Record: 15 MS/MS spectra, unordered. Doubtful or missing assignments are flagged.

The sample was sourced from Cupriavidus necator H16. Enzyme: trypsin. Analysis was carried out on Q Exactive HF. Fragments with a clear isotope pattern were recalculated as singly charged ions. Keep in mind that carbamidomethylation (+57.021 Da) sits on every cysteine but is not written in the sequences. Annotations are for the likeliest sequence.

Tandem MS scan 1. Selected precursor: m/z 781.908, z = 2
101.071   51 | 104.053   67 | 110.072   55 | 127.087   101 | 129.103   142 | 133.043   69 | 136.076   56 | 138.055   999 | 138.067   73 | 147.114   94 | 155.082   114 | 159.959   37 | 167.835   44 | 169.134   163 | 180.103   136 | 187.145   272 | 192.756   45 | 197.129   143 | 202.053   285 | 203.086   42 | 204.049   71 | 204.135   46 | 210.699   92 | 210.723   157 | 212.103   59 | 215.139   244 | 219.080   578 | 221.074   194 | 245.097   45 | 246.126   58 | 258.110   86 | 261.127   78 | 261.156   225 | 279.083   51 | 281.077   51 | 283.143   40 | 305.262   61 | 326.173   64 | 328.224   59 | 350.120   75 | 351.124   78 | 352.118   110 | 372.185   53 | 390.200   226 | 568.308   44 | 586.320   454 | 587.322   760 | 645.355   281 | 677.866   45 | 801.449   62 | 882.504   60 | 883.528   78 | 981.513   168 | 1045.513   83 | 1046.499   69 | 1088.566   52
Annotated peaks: 147.114 y1, 645.355 y6, 801.449 y8, 1088.566 y11, 215.139 b2, 328.224 b3, 129.103 y1-18, 197.129 b2-18, 187.145 a2, 104.053 imm M
Interpretation: TLLM(ox)TADGVPSNSIK
Posterior probability: 90%
Calculated monoisotopic mass: 1561.8022 Da; Backbone bonds with an ion: 6 of 14; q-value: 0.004; Protein's organism: Cupriavidus necator; Neutral mass: 1561.801 Da; Residues whose order the peaks leave open: T1-L2, T5-D7, G8-V9, P10-I14

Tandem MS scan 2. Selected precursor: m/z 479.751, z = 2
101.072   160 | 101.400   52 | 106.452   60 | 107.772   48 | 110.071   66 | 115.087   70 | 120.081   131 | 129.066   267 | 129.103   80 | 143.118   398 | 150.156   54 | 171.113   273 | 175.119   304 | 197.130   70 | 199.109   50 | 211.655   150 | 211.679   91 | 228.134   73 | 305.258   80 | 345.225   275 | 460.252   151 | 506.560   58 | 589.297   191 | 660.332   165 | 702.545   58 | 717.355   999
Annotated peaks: 175.119 y1, 345.225 y3, 460.252 y4, 589.297 y5, 660.332 y6, 717.355 y7, 129.066 b2, 101.072 a2, 143.118 int GL-28, 171.113 int GL, 228.134 int GLG
Interpretation: AGLGAEDAVR
Posterior probability: 99%
Calculated monoisotopic mass: 957.4880 Da; Backbone bonds with an ion: 7 of 9; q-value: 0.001; Protein's organism: Cupriavidus necator; Neutral mass: 957.487 Da; Residues whose order the peaks leave open: A1-G2, A8-V9

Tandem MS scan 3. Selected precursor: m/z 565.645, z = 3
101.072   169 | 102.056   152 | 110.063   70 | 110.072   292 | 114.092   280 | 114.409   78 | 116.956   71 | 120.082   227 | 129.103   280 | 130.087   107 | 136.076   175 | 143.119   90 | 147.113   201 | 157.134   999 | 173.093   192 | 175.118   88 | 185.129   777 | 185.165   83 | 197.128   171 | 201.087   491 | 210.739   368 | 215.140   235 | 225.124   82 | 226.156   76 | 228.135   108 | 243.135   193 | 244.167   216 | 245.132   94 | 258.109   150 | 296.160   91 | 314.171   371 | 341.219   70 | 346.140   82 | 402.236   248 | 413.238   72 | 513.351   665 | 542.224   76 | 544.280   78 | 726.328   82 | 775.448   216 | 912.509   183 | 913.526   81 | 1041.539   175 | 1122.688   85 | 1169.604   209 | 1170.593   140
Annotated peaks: 147.113 y1, 244.167 y2, 513.351 y4, 775.448 y6, 912.509 y7, 1041.539 y8, 1169.604 y9, 185.129 b2, 314.171 b3, 129.103 y1-18, 130.087 y1-17, 226.156 y2-18, 296.160 b3-18, 157.134 a2, 173.093 int AE-28, 201.087 int AE, 215.140 int EL-28, 225.124 int EL-18, 228.135 int VQ, 243.135 int EL, 258.109 int QE, 341.219 int LVQ, 413.238 int AELV, 101.072 imm Q, 102.056 imm E, 110.072 imm H, 120.082 imm F
Interpretation: IAELVQEHFDLRPK
Posterior probability: 99%
Calculated monoisotopic mass: 1693.9152 Da; Backbone bonds with an ion: 9 of 13; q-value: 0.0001; Protein's organism: Cupriavidus necator; Neutral mass: 1693.913 Da; Residues whose order the peaks leave open: I1-A2, L4-V5, F9-D10, L11-R12

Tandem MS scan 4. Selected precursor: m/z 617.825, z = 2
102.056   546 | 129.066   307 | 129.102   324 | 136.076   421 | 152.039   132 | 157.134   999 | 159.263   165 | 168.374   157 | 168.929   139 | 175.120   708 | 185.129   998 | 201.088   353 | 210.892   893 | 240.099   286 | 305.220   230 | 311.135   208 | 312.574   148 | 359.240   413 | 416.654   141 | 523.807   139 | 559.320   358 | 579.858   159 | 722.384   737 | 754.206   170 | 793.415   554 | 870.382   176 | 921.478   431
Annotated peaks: 175.120 y1, 359.240 y3, 559.320 y5, 722.384 y6, 793.415 y7, 921.478 y8, 185.129 b2, 157.134 a2, 201.088 int AE, 102.056 imm E, 136.076 imm Y
Interpretation: LAEQAYAEALR
Posterior probability: 99%
Calculated monoisotopic mass: 1233.6354 Da; Backbone bonds with an ion: 7 of 10; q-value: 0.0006; Protein's organism: Cupriavidus necator; Neutral mass: 1233.635 Da; Residues whose order the peaks leave open: L1-A2, A7-E8, A9-L10

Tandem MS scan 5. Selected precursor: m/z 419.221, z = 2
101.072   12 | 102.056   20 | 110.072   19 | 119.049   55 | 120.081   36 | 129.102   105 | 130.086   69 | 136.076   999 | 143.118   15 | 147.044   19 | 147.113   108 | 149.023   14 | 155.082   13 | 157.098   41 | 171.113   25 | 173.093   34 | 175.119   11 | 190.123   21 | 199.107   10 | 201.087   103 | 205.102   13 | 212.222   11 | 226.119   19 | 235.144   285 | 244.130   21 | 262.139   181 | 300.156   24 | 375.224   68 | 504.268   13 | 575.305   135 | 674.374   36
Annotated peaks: 147.113 y1, 262.139 y2, 375.224 y3, 504.268 y4, 575.305 y5, 674.374 y6, 129.102 y1-18, 130.086 y1-17, 244.130 y2-18, 235.144 a2, 143.118 int VA-28, 171.113 int VA, 173.093 int AE-28, 201.087 int AE, 300.156 int VAE, 102.056 imm E, 136.076 imm Y
Interpretation: YVAEIDK
Posterior probability: 99%
Calculated monoisotopic mass: 836.4280 Da; Backbone bonds with an ion: 6 of 6; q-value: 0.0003; Protein's organism: Cupriavidus necator; Neutral mass: 836.427 Da; Residues whose order the peaks leave open: none

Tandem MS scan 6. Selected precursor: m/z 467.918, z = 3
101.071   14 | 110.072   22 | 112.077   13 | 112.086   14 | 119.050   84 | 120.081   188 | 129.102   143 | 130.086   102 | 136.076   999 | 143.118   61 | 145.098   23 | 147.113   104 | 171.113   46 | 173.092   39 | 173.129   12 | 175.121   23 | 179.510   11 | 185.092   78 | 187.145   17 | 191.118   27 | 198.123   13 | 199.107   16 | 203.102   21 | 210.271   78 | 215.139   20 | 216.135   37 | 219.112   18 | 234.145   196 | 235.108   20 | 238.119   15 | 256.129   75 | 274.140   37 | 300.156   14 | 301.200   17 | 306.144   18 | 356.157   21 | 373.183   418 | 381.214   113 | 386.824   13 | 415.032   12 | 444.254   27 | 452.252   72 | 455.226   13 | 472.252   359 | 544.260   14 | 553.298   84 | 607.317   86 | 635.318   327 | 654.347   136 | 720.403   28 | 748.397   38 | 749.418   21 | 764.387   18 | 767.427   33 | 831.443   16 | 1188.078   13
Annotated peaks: 147.113 y1, 234.145 y2, 381.214 y3, 452.252 y4, 553.298 y5, 654.347 y6, 767.427 y7, 373.183 b3, 472.252 b4, 635.318 b5, 748.397 b6, 129.102 y1-18, 130.086 y1-17, 216.135 y2-18, 749.418 y7-18, 356.157 b3-17, 455.226 b4-17, 831.443 b7-18, 444.254 a4, 607.317 a5, 720.403 a6, 145.098 int TA-28, 173.092 int TA, 185.092 int TT-18, 187.145 int LT-28, 191.118 int AF-28, 203.102 int TT, 215.139 int LT, 219.112 int AF, 235.108 int FS, 256.129 int TTA-18, 274.140 int TTA, 306.144 int AFS, 112.086 imm R-17, 120.081 imm F, 136.076 imm Y
Interpretation: RTDVYLTTAFSK
Posterior probability: 99%
Calculated monoisotopic mass: 1400.7300 Da; Backbone bonds with an ion: 9 of 11; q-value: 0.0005; Protein's organism: Cupriavidus necator; Neutral mass: 1400.732 Da; Residues whose order the peaks leave open: R1-D3

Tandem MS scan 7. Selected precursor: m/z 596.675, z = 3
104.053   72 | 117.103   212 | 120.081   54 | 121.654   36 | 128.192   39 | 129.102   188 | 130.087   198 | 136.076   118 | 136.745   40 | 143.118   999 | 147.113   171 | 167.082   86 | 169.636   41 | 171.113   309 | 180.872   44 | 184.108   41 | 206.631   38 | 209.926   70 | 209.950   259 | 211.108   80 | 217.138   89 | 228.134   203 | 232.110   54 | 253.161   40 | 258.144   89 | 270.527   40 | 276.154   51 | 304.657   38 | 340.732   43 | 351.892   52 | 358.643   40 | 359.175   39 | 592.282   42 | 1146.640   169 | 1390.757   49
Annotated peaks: 147.113 y1, 276.154 y2, 1146.640 y9, 1390.757 y11, 171.113 b2, 129.102 y1-18, 130.087 y1-17, 258.144 y2-18, 211.108 y3-18^2, 143.118 a2, 228.134 int VQ, 359.175 int VQM, 104.053 imm M, 136.076 imm Y
Interpretation: GIVQMLDLLRPIYEK
Posterior probability: 90%
Calculated monoisotopic mass: 1787.0015 Da; Backbone bonds with an ion: 5 of 14; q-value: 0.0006; Protein's organism: Cupriavidus necator; Neutral mass: 1787.003 Da; Residues whose order the peaks leave open: G1-I2, V3-Q4, M5-L6, D7-Y13

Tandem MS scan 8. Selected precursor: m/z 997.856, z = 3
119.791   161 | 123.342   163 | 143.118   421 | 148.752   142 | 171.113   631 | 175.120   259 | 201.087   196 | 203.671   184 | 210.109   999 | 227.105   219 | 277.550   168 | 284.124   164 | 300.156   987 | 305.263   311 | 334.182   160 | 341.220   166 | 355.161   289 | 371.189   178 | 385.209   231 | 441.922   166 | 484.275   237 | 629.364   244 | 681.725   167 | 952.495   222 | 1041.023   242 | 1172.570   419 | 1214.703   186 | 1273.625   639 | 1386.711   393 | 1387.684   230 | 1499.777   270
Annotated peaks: 175.120 y1, 629.364 y7, 952.495 y10, 1172.570 y12, 1273.625 y13, 1386.711 y14, 1499.777 y15, 1041.023 y21^2, 171.113 b2, 300.156 b3, 484.275 b5, 143.118 a2, 201.087 int AE, 284.124 int PEG, 341.220 int LNI, 355.161 int PEGA, 371.189 int IAAD, 385.209 int AEIA
Interpretation: VAEIAADAGLPEGALNIITGYGHEAGAALAR
Posterior probability: 90%
Calculated monoisotopic mass: 2990.5461 Da; Backbone bonds with an ion: 11 of 30; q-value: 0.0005; Protein's organism: Cupriavidus necator; Neutral mass: 2990.546 Da; Residues whose order the peaks leave open: V1-A2, I4-A5, A6-L10, P11-N16, G20-Y21, G22-E24, A25-A30

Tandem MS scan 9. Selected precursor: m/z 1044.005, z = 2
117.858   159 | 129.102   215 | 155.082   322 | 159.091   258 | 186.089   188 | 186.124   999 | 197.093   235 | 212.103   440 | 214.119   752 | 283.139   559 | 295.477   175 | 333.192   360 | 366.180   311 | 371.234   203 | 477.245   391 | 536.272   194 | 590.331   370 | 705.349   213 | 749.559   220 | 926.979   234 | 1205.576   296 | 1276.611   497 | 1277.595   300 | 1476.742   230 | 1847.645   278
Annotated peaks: 333.192 y2, 477.245 y4, 590.331 y5, 705.349 y6, 1205.576 y11, 1276.611 y12, 1476.742 y14, 214.119 b2, 129.102 y1-18, 197.093 b2-17, 186.124 a2, 155.082 int PG, 186.089 int AN, 212.103 int PGG, 283.139 int PGGA, 159.091 imm W
Interpretation: NVDPGGATVAESANVDLGSWK
Posterior probability: 90%
Calculated monoisotopic mass: 2085.9967 Da; Backbone bonds with an ion: 8 of 20; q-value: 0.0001; Protein's organism: Cupriavidus necator; Neutral mass: 2085.995 Da; Residues whose order the peaks leave open: N1-V2, D3-A7, T8-V9, E11-V15, G18-S19, W20-K21

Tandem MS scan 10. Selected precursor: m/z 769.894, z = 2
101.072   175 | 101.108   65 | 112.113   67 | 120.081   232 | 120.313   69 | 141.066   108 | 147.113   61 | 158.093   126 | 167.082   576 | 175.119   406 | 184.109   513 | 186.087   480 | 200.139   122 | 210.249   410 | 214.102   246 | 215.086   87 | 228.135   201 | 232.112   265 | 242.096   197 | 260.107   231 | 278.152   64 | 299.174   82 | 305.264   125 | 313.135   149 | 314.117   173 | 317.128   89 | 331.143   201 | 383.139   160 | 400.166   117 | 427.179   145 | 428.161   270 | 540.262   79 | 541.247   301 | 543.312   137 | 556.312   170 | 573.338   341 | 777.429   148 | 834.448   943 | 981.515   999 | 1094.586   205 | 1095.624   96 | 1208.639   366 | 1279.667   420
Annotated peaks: 175.119 y1, 573.338 y5, 777.429 y7, 834.448 y8, 981.515 y9, 1094.586 y10, 1208.639 y11, 1279.667 y12, 260.107 b2, 331.143 b3, 158.093 y1-17, 556.312 y5-17, 242.096 b2-18, 313.135 b3-18, 314.117 b3-17, 427.179 b4-18, 428.161 b4-17, 540.262 b5-18, 541.247 b5-17, 101.072 a1, 232.112 a2, 186.087 int AN, 200.139 int NL-28, 228.135 int NL, 299.174 int ANL, 317.128 int MAN, 120.081 imm F
Interpretation: QMANLFGGFPTSLR
Posterior probability: 99%
Calculated monoisotopic mass: 1537.7711 Da; Backbone bonds with an ion: 8 of 13; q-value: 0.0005; Protein's organism: Cupriavidus necator; Neutral mass: 1537.773 Da; Residues whose order the peaks leave open: Q1-M2, G8-F9, P10-L13

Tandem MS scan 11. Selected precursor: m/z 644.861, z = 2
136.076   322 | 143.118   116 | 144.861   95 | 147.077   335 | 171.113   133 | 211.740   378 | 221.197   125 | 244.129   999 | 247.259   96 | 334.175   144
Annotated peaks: 147.077 y1, 244.129 y2, 171.113 b2, 334.175 b3, 143.118 a2, 136.076 imm Y
Interpretation: AVYAVTVEVLPQ
Posterior probability: 90%
Calculated monoisotopic mass: 1287.7075 Da; Backbone bonds with an ion: 4 of 11; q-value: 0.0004; Protein's organism: Cupriavidus necator; Neutral mass: 1287.707 Da; Residues whose order the peaks leave open: A1-V2, A4-L10

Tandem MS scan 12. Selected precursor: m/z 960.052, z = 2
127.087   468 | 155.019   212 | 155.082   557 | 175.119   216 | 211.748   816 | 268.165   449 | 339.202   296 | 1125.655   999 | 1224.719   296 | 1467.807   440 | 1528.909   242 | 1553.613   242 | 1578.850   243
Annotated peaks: 175.119 y1, 1125.655 y10, 1224.719 y11, 1467.807 y14, 155.082 b2, 268.165 b3, 339.202 b4, 127.087 a2
Interpretation: GPLALGDAVGPQLVLETLR
Posterior probability: 90%
Calculated monoisotopic mass: 1918.0888 Da; Backbone bonds with an ion: 7 of 18; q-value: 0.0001; Protein's organism: Cupriavidus necator; Neutral mass: 1918.089 Da; Residues whose order the peaks leave open: G1-P2, G6-A8, G10-L18

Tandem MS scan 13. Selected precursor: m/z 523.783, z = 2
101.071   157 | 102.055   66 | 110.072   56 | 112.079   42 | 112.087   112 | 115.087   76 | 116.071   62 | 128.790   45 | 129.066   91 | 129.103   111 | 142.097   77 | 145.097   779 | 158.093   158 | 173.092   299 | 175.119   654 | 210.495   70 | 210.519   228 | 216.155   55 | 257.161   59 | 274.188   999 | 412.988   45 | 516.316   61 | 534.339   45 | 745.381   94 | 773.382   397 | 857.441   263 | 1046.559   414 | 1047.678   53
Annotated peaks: 175.119 y1, 274.188 y2, 516.316 y4, 173.092 b2, 773.382 b7, 158.093 y1-17, 257.161 y2-17, 857.441 y7-17, 145.097 a2, 745.381 a7, 1046.559 parent, 102.055 imm E, 112.087 imm R-17
Interpretation: TASDRIEVR
Posterior probability: 98%
Calculated monoisotopic mass: 1045.5516 Da; Backbone bonds with an ion: 4 of 8; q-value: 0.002; Protein's organism: Cupriavidus necator; Neutral mass: 1045.551 Da; Residues whose order the peaks leave open: T1-A2, S3-R5, I6-E7

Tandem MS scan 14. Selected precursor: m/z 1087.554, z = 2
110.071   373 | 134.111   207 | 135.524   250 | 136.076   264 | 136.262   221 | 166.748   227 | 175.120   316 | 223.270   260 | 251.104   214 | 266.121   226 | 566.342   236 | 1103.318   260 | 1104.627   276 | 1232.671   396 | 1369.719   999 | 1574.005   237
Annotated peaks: 175.120 y1, 1104.627 y10, 1232.671 y11, 1369.719 y12, 251.104 a2, 110.071 imm H, 136.076 imm Y
Interpretation: DYNEALVHQIVVAYQANAR
Posterior probability: 60%
Neutral mass: 2173.093 Da

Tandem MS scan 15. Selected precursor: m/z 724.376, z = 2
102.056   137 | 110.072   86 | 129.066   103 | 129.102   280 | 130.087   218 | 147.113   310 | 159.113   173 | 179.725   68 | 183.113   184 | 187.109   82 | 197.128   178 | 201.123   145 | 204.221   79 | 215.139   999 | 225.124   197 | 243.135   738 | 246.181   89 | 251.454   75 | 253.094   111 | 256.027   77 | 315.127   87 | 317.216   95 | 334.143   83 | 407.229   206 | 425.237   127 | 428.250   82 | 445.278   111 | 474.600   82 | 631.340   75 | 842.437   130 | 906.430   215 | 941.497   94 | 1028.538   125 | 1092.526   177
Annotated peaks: 147.113 y1, 246.181 y2, 317.216 y3, 445.278 y4, 631.340 y6, 906.430 y8, 1092.526 y10, 243.135 b2, 129.102 y1-18, 130.087 y1-17, 428.250 y4-17, 842.437 y8-64, 1028.538 y10-64, 225.124 b2-18, 425.237 b4-18, 102.056 a1, 215.139 a2, 159.113 int SV-28, 183.113 int LS-18, 187.109 int SV, 201.123 int LS, 315.127 int QAD, 334.143 int SVM(ox)
Interpretation: ELLSVM(ox)QADQAVK
Posterior probability: 99%
Calculated monoisotopic mass: 1446.7388 Da; Backbone bonds with an ion: 8 of 12; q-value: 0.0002; Protein's organism: Cupriavidus necator; Neutral mass: 1446.737 Da; Residues whose order the peaks leave open: E1-L2, S4-V5, M6-Q7, A8-D9